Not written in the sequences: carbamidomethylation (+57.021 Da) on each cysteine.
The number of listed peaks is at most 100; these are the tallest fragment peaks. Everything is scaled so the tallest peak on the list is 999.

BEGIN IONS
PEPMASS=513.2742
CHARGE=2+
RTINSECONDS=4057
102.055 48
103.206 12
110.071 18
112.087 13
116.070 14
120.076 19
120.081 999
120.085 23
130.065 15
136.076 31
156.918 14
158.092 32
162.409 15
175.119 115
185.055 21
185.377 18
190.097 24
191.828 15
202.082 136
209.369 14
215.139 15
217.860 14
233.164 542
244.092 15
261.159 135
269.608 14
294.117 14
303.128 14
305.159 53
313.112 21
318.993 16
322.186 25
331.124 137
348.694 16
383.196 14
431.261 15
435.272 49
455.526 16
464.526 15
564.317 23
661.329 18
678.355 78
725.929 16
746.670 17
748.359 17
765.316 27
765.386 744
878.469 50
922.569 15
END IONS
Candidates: {"FISNEIFR": 0.99}
Modified residues: none
Precursor error: -0.3 ppm
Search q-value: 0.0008
Source protein: NTF2-related export protein (bma-ran-4, A0A0J9XUC7)
Residues: 119-126
Specificity: one end was not made by the enzyme
Residues whose order the peaks leave open: none
Fragment matches:
102.055 → E immonium
112.087 → R-NH3 immonium
120.081 → F immonium
158.092 → y1-NH3
175.119 → y1
202.082 → int. SN
233.164 → a2
244.092 → int. NE
261.159 → b2
305.159 → y2-NH3
313.112 → int. SNE-H2O
322.186 → y2
331.124 → int. SNE
383.196 → y6 2+
435.272 → y3
564.317 → y4
661.329 → y5-NH3
678.355 → y5
748.359 → y6-NH3
765.386 → y6
878.469 → y7

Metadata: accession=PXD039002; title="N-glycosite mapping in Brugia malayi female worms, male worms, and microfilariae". organism=Brugia malayi. Recorded for this sample: material: whole worms; time: adult female; treatment: PNGase F deglycosylation in 18O water; extract: total tryptic peptides (no enrichment). Proteins were digested with trypsin. Mass spectrometer: Q Exactive. Fragmentation method: HCD.